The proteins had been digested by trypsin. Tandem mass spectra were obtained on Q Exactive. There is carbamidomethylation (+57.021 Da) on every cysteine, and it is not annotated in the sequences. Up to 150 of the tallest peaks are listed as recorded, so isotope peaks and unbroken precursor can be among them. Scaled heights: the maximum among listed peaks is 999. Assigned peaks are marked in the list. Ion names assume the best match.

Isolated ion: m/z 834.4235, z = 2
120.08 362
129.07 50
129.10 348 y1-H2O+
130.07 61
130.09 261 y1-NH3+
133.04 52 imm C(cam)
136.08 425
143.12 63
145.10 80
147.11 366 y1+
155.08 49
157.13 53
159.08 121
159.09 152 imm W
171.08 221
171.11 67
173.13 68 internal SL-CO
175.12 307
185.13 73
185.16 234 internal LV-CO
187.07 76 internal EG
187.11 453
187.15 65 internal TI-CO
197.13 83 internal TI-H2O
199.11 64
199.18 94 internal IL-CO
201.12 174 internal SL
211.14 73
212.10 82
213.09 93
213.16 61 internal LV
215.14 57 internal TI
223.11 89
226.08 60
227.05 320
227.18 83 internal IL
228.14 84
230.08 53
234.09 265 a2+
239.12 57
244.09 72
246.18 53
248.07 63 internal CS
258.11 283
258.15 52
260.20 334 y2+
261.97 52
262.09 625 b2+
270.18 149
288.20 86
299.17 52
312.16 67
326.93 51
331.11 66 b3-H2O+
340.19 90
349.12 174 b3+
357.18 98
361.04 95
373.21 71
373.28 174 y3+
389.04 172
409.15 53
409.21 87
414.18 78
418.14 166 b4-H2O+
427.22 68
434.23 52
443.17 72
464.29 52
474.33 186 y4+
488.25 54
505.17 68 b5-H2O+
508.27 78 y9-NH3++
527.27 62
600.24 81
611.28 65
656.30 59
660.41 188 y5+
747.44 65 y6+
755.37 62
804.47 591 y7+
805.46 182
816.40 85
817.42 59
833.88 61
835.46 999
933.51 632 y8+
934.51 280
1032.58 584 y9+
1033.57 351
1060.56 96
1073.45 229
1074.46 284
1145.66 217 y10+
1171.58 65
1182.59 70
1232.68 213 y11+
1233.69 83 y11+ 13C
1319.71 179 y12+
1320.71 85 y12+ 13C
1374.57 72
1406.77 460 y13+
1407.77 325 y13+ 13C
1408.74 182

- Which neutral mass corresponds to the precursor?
  The neutral mass is 1666.832 Da, from (m/z − 1.00728) × 2.

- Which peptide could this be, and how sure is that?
    TCSSSLVEGSWTILK (very strong)

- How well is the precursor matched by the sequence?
  The error is +5.3 ppm relative to the theoretical m/z of 834.4191.

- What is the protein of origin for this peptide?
  Pentatricopeptide repeat-containing protein At1g26460, mitochondrial (At1g26460, Q9FZD1), residues 361 to 375; the same sequence is also encoded elsewhere (other genes: 3).